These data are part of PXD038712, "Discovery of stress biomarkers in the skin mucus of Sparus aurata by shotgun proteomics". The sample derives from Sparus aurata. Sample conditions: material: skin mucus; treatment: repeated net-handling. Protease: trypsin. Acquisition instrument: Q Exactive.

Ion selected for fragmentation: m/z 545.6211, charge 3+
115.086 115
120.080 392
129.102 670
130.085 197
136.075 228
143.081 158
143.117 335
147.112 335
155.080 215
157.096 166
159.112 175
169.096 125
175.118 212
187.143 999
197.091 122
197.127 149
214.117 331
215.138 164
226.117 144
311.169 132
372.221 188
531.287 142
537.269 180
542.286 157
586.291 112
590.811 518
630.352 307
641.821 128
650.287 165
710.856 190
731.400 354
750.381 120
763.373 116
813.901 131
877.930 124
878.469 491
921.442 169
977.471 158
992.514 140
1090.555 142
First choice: TLSDKLEETETQLK
Chance of being right: 90%
Not ruled out: none in contention
Elemental formula: C69H119N17O28 | Share of listed intensity explained: 34% | Bond coverage: 4 of 13 | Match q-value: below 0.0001 | Precursor neutral mass: 1633.841 Da | Order not shown by the fragments: T1-L2, S3-K5, E7-L13
Identified fragments:
- 147.112: y1
- 977.471: y8
- 1090.555: y9
- 710.856: y12^2+
- 215.138: b2
- 129.102: y1-18
- 130.085: y1-17
- 537.269: y9-17^2+
- 197.127: b2-18
- 187.143: a2